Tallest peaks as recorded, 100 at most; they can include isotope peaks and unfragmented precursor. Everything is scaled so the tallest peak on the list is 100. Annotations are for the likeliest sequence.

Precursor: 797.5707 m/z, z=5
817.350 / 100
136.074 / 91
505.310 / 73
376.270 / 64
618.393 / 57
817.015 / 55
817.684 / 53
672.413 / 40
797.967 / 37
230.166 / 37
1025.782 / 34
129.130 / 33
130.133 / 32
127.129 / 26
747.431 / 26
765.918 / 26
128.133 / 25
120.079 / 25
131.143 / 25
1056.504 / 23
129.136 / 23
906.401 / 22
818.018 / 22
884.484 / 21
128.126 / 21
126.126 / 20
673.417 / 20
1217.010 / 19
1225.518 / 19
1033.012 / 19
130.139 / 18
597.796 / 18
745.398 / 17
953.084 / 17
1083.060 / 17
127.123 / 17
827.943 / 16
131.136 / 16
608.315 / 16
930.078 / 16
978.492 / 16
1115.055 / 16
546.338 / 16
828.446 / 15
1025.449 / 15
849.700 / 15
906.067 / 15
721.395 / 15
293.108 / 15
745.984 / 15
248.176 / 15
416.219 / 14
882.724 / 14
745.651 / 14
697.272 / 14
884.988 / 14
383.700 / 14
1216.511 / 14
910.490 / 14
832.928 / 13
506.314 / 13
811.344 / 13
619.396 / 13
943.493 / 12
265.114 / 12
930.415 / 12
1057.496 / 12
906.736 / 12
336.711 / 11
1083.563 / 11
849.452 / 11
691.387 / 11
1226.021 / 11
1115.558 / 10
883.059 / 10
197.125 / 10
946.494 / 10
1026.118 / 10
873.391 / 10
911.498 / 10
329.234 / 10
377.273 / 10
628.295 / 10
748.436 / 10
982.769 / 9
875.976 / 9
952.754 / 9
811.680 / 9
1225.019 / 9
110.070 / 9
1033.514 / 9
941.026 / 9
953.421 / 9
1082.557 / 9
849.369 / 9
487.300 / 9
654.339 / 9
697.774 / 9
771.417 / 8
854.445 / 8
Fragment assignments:
376.270 → y1
505.310 → y2
618.393 → y3
747.431 → y4
910.490 → y5
329.234 → b1
691.387 → b4
854.445 → b5
1056.504 → b7
745.651 → b16^3+
1225.019 → b18^2+
817.015 → b18^3+
849.369 → b19^3+
906.067 → b21^3+
1025.449 → b25^3+
487.300 → y2-H2O
1216.511 → b18-NH3^2+
120.079 → Imm-F
136.074 → Imm-Y
230.166 → intact tag
126.126 → reporter
127.123 → reporter
127.129 → reporter
128.126 → reporter
128.133 → reporter
129.130 → reporter
129.136 → reporter
130.133 → reporter
130.139 → reporter
131.136 → reporter
131.143 → reporter
377.273 → y1 M+1
506.314 → y2 M+1
619.396 → y3 M+1
745.984 → b16^3+ M+1
748.436 → y4 M+1
817.350 → b18^3+ M+1
817.684 → b18^3+ M+2
818.018 → b18^3+ M+3
849.700 → b19^3+ M+1
906.401 → b21^3+ M+1
906.736 → b21^3+ M+2
911.498 → y5 M+1
1025.782 → b25^3+ M+1
1026.118 → b25^3+ M+2
1217.010 → b18-NH3^2+ M+1
1225.518 → b18^2+ M+1
1226.021 → b18^2+ M+2
Leading candidate: [TMT6plex]-VFNTYSN[Deamidated]EDYDRRNDDVDPVAASAEYELEK[TMT6plex]
Confidence: confident
PTMs: a TMT 6/10/11-plex tag on the N-terminus, deamidation on N7 and a TMT 6/10/11-plex tag on K30
Monoisotopic mass: 3982.8750 Da
Precursor error: -14.5 ppm
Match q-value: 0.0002
Protein: Neurabin-1 (Ppp1r9a, H3BJD6)
Protein positions: 467-496
Protein's organism: Mus musculus
Neutral mass: 3982.817 Da

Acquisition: Source organism: Mus musculus. The sample: run type: fraction series; material: striatum; mixed conditions: vehicle + L-dopa and sitagliptin + L-dopa; fraction: fraction 01. Protein digestion was performed with trypsin. Acquired on Orbitrap Exploris 240 with HCD.